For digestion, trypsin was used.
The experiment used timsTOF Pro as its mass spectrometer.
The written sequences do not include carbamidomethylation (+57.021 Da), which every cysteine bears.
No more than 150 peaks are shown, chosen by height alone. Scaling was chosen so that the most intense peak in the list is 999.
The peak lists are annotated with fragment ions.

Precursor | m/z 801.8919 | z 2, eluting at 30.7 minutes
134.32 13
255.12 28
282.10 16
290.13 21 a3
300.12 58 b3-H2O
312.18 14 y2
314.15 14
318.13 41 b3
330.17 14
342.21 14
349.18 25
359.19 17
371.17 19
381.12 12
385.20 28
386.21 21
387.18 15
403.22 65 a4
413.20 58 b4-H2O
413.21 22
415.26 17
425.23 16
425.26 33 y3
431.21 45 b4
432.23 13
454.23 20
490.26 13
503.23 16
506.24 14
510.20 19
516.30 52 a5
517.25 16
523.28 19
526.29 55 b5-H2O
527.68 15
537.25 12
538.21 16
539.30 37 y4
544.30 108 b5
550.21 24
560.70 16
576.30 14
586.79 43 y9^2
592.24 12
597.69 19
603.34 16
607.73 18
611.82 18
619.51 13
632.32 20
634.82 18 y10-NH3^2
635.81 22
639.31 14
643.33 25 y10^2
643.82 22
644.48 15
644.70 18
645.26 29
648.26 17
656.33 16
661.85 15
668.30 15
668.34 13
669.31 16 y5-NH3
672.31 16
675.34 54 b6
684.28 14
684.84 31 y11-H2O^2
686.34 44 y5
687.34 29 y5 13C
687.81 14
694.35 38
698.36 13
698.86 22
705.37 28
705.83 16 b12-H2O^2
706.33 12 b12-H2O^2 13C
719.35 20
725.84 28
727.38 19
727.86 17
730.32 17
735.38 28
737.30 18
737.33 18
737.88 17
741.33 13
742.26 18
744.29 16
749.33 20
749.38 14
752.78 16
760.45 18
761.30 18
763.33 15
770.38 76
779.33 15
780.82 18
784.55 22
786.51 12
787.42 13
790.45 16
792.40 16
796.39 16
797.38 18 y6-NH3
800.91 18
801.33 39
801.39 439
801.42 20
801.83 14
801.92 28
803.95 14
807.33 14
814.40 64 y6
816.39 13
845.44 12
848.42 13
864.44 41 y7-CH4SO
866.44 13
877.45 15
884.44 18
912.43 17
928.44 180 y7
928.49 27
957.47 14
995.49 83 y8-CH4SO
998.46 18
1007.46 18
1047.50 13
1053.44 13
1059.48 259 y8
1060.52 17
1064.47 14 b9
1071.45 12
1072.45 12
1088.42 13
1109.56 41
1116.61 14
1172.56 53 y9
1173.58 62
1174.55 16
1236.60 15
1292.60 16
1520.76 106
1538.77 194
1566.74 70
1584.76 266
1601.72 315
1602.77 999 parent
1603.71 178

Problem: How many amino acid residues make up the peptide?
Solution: 13 residues long.

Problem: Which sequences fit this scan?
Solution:
1. ESTLLMNQM[Oxidation]NIHR (almost certain, 99%)

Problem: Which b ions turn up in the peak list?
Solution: b3, b4, b5, b6 and b9.

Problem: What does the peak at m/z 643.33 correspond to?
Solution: The ion y10^2 gives the peak at m/z 643.33; it corresponds to the last 10 residues (LLMNQMNIHR), charge 2+.